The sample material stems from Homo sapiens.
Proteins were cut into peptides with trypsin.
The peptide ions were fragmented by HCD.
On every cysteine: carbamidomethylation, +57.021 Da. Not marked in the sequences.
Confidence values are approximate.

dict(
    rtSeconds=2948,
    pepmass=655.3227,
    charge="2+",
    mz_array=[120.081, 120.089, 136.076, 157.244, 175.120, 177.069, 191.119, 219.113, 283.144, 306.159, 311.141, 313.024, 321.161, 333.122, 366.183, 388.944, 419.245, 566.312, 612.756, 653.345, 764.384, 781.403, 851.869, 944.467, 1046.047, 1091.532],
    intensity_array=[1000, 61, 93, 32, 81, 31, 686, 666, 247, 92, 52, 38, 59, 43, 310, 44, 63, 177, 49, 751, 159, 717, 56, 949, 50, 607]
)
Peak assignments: {"120.081": "immonium F", "136.076": "immonium Y", "175.120": "y1+", "191.119": "a2+", "219.113": "b2+", "283.144": "FY-CO internal", "306.159": "y2+", "311.141": "FY internal", "366.183": "b3+", "419.245": "y3+", "566.312": "y4+", "653.345": "y5+", "764.384": "y6-NH3+", "781.403": "y6+", "944.467": "y7+", "1091.532": "y8+"}
Best candidate: AFFYQSFLMR
Match confidence: secure, 99%
Modifications: none; Elemental formula: C64H88N14O14S; Error: -1.3 ppm; Matched intensity: 94%